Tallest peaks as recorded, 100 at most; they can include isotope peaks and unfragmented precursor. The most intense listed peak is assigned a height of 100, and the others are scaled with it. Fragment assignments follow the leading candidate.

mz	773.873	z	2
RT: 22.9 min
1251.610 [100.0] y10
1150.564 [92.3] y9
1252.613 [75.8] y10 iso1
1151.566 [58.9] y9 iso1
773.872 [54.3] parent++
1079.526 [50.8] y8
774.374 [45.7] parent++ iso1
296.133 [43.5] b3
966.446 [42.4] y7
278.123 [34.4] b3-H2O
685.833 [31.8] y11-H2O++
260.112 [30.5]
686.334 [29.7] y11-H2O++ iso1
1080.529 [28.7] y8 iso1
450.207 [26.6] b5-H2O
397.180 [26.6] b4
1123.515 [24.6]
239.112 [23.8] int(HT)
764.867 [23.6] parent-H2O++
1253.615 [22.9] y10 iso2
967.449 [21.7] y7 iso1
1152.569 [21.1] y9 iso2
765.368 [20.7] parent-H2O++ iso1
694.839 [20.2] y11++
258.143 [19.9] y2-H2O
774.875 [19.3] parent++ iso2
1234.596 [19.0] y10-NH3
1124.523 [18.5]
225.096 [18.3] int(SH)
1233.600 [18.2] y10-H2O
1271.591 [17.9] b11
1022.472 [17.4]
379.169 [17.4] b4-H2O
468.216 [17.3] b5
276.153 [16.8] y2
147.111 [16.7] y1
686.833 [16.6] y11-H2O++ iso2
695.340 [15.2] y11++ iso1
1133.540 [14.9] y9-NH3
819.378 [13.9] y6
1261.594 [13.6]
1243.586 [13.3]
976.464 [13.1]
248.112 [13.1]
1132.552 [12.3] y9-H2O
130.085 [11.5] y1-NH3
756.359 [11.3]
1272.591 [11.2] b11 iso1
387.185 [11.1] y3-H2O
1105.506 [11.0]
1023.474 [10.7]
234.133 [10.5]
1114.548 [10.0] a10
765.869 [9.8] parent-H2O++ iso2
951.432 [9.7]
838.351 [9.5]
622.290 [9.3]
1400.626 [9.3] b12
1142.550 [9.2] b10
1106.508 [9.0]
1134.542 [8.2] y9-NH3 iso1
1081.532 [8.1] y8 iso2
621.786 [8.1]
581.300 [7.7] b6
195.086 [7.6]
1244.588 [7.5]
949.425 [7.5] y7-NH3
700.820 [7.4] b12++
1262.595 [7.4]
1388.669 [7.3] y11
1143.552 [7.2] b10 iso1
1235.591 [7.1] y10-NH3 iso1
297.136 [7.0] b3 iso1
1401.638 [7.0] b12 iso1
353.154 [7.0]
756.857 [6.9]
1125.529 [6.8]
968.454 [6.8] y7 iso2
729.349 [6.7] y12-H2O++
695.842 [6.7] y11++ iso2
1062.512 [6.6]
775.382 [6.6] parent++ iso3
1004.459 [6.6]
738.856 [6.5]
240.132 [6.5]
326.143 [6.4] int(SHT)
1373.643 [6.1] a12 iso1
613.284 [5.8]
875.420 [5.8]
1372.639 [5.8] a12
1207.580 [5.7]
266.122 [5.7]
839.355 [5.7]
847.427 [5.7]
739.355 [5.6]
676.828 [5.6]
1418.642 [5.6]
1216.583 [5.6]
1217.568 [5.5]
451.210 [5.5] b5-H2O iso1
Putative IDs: {"ASHTAIFREEEEK": "near certain, 99%"}
Elemental formula: C66H103N19O24 | Intensity explained: 79% | Backbone bonds with an ion: 9 of 12 | Protein's organism: Flavobacterium johnsoniae | Measured neutral mass: 1545.731 Da | Cleavage: one end was not made by the enzyme | Residues the ladder does not order: A1-S2, R8-E10

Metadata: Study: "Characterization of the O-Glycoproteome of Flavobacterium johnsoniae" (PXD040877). Sample organism: Flavobacterium johnsoniae UW101. Sample details: strain: UW101; material: soluble fraction; extract: SDS-PAGE gel bands, trypsin digest. Cleavage enzyme: trypsin. Run on Orbitrap Fusion Lumos.